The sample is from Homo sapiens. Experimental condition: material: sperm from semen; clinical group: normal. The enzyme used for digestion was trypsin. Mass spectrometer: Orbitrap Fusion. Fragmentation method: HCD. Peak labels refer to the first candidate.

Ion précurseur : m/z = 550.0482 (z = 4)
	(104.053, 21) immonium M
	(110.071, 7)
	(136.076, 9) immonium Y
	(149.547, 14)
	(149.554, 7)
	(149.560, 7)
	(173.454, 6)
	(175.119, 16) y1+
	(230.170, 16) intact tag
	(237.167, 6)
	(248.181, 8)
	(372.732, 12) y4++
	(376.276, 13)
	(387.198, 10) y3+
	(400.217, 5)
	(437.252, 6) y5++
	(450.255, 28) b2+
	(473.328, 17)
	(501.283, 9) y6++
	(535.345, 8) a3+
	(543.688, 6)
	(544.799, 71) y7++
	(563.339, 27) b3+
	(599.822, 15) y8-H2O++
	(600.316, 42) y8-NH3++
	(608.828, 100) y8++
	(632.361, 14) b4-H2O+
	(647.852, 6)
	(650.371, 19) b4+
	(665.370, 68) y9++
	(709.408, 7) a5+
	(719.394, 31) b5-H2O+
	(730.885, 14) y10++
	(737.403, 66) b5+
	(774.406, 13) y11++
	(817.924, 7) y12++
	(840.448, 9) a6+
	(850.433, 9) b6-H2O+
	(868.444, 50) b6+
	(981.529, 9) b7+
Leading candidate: [+229.1629]-YGISSMIQSQEK[+229.1629]PDR - confident
Modified residues: a TMT 6/10/11-plex tag on the N-terminus and a TMT 6/10/11-plex tag on K12
Chemical formula: C89[13C]8H159N23[15N]2O30S
Error: +1.0 ppm
Explained intensity: 87%
Protein's organism: Homo sapiens
Precursor neutral mass: 2196.164 Da